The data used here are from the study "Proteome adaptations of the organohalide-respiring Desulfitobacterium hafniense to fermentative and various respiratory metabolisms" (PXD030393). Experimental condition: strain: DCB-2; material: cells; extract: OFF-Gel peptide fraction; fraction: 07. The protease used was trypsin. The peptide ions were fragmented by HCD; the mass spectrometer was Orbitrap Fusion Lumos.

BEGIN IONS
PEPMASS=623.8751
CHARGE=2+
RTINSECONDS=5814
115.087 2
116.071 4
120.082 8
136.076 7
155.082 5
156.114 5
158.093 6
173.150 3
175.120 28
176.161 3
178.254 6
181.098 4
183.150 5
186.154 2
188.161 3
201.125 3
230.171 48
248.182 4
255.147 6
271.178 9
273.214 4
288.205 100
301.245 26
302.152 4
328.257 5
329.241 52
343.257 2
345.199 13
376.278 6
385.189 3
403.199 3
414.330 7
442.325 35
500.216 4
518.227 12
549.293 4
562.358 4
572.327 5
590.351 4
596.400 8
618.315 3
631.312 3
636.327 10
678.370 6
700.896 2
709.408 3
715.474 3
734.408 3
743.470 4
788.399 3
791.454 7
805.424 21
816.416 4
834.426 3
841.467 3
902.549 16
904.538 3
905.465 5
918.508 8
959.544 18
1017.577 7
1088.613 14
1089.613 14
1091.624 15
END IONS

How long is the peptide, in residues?
The peptide is 9 residues long.

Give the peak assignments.
y1 175.120
y2 288.205
y7 805.424
y8 918.508
b1 329.241
b2 442.325
b4 596.400
b5 743.470
b7 959.544
y1-17 158.093
y2-17 271.178
y7-17 788.399
a1 301.245
a2 414.330
a5 715.474
int. PG 155.082
int. PGF 302.152
int. PGFT 403.199
int. PGFTD 518.227
int. PGFTDI 631.312
imm F 120.082
intact tag 230.171

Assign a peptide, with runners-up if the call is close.
[TMT6plex]-VIPGFTDIR (confidence 0.99)

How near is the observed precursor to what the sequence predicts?
+5.8 ppm, based on a calculated m/z of 623.8715.